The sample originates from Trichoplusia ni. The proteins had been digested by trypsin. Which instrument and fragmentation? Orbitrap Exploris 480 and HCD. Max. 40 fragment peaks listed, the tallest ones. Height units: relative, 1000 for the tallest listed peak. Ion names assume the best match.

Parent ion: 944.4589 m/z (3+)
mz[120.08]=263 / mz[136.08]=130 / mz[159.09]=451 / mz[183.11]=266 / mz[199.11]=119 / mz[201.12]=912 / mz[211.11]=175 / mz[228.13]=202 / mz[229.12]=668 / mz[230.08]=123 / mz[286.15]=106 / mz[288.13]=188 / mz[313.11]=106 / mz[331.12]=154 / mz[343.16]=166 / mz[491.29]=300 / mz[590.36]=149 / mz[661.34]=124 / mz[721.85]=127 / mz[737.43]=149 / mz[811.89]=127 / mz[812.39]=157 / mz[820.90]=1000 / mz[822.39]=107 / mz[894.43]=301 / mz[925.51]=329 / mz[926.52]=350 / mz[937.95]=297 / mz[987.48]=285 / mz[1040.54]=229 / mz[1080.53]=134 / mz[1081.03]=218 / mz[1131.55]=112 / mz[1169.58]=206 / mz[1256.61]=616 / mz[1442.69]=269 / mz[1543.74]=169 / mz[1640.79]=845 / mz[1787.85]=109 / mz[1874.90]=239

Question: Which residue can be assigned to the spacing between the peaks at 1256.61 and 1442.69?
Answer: Observed difference: 186.08. Matching residue: tryptophan (W). Residue mass: 186.08.

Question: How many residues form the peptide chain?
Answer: The peptide has 24 residues.

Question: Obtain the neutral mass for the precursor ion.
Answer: 2830.355 Da; that is (m/z − 1.00728) times 3.

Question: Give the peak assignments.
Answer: 491.29 [y4], 590.36 [y5 +V], 737.43 [y6 +F], 925.51 [y8 +ST], 1040.54 [y9 +D], 1169.58 [y10 +E], 1256.61 [y11 +S], 1442.69 [y12 +W], 721.85 [y12^2+], 1543.74 [y13 +T], 1640.79 [y14 +P], 820.90 [y14^2+], 1787.85 [y15 +F], 894.43 [y15^2+], 1874.90 [y16 +S], 937.95 [y16^2+], 987.48 [y17^2+ +V], 1080.53 [y18^2+ +W], 229.12 [b2 +EV], 811.89 [y14-H2O^2+], 812.39 [y14-NH3^2+], 211.11 [b2-H2O], 201.12 [a2], 199.11 [internal-PT], 228.13 [internal-LN], 230.08 [internal-ND], 286.15 [internal-WV], 288.13 [internal-TW], 313.11 [internal-NDT-H2O], 331.12 [internal-NDT], 343.16 [internal-LND], 120.08 [imm(F)], 159.09 [imm(W)], 926.52 [y8 isotope], 1081.03 [y18^2+ isotope]

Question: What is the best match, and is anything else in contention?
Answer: EVLNDTWVSFPTWSEDSTFVTSRK (almost certain)

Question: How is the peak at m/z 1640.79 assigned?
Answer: The ion y14 accounts for m/z 1640.79: the last 14 residues (PTWSEDSTFVTSRK), charge 1+.

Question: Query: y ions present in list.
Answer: y4, y5, y6, y8, y9, y10, y11, y12, y13, y14, y15, y16, y17 and y18.

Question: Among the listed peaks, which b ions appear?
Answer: b2.

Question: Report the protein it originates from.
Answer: Paired amphipathic helix protein Sin3b (LOC113504319, A0A7E5WQC9), residues 706 to 729 (other genes whose proteins hold it: 1).